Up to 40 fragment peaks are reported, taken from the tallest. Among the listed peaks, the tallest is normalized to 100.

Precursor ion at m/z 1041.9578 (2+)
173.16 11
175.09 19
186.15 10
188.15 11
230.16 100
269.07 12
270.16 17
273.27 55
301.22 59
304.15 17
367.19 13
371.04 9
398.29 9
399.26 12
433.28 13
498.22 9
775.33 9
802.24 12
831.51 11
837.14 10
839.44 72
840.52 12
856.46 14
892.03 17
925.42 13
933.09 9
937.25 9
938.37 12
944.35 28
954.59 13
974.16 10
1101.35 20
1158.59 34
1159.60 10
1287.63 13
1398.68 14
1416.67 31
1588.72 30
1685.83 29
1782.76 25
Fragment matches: 175.09 -> y1, 304.15 -> y2, 433.28 -> y3, 839.44 -> y6, 954.59 -> y7, 1101.35 -> y8, 1158.59 -> y9, 1287.63 -> y10, 1416.67 -> y11, 1588.72 -> y13, 1685.83 -> y14, 1782.76 -> y15, 892.03 -> y15(2+), 301.22 -> b1, 398.29 -> b2, 925.42 -> b7, 1398.68 -> y11-H2O, 273.27 -> a1, 840.52 -> y6+i, 1159.60 -> y9+i
Peptide: [+229.1629]-APPGDEEGFDYNEEER
Estimated confidence: 99%
Other contenders: none
Modified residues: a TMT 6/10/11-plex tag on the N-terminus
Formula: C86[13C]4H128N21[15N]O35
Monoisotopic mass: 2081.9017 Da
Intensity explained: 61%
Backbone bonds with an ion: 12 of 15
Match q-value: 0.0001
Measured neutral mass: 2081.901 Da
Order not shown by the fragments: G4-D5, Y11-E13

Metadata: organism=Homo sapiens. The digesting enzyme was trypsin. Data were collected with HCD fragmentation on Orbitrap Fusion. Fragments were measured at unit resolution, so match them within 0.5 m/z.